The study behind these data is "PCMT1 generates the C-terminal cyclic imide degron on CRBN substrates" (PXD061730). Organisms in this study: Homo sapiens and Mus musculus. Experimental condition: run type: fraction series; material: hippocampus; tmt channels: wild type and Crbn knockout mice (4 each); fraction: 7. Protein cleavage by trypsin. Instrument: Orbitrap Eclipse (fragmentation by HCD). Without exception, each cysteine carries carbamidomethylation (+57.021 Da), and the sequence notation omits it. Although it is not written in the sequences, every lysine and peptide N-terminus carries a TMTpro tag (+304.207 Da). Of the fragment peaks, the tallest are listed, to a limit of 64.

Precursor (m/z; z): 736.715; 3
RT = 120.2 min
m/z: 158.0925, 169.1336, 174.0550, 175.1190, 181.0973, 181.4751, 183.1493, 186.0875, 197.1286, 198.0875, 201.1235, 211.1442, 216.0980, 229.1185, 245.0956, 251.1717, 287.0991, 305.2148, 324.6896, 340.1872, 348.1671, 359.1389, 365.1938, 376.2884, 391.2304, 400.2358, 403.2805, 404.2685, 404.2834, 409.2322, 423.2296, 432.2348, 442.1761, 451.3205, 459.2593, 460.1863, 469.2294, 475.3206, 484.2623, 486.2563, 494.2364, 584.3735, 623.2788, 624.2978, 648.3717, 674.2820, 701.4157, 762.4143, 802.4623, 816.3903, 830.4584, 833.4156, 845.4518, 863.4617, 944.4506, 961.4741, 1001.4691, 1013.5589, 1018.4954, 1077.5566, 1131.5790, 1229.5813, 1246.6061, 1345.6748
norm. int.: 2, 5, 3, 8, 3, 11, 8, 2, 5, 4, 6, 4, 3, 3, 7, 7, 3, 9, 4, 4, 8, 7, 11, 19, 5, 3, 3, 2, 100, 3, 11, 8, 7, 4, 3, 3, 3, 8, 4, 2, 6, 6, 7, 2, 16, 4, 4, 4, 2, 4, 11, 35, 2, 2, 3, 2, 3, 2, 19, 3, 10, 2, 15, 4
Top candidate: VPM[Oxidation]NTVDLGQPIEEW[Trp->Kynurenin]R (highly likely)
Modifications: oxidation on M3 and oxidation to kynurenine on W15
Monoisotopic mass: 2207.1217 Da
Intensity explained: 75%
Bonds covered: 13 of 15
Precursor neutral mass: 2207.123 Da
Order not shown by the fragments: P2-M3, P11-I12
Peak identities: 175.1190 -> y(1), 365.1938 -> y(2), 494.2364 -> y(3), 623.2788 -> y(4), 833.4156 -> y(6), 961.4741 -> y(7), 1018.4954 -> y(8), 1131.5790 -> y(9), 1246.6061 -> y(10), 1345.6748 -> y(11), 404.2834 -> b(1), 648.3717 -> b(3), 762.4143 -> b(4), 863.4617 -> b(5), 1077.5566 -> b(7), 158.0925 -> y(1)-NH3, 348.1671 -> y(2)-NH3, 816.3903 -> y(6)-NH3, 944.4506 -> y(7)-NH3, 1001.4691 -> y(8)-NH3, 1229.5813 -> y(10)-NH3, 584.3735 -> b(3)-CH4SO, 845.4518 -> b(5)-H2O, 1013.5589 -> b(7)-CH4SO, 376.2884 -> a(1), 183.1493 -> int(PI-CO), 186.0875 -> int(GQ), 198.0875 -> int(NT-H2O), 201.1235 -> int(TV), 211.1442 -> int(PI), 216.0980 -> int(NT), 229.1185 -> int(DL), 245.0956 -> int(PM[Oxidation]), 340.1872 -> int(PIE), 359.1389 -> int(PM[Oxidation]N), 460.1863 -> int(PM[Oxidation]NT), 469.2294 -> int(PIEE), 674.2820 -> int(PM[Oxidation]NTVD), 305.2148 -> tag ion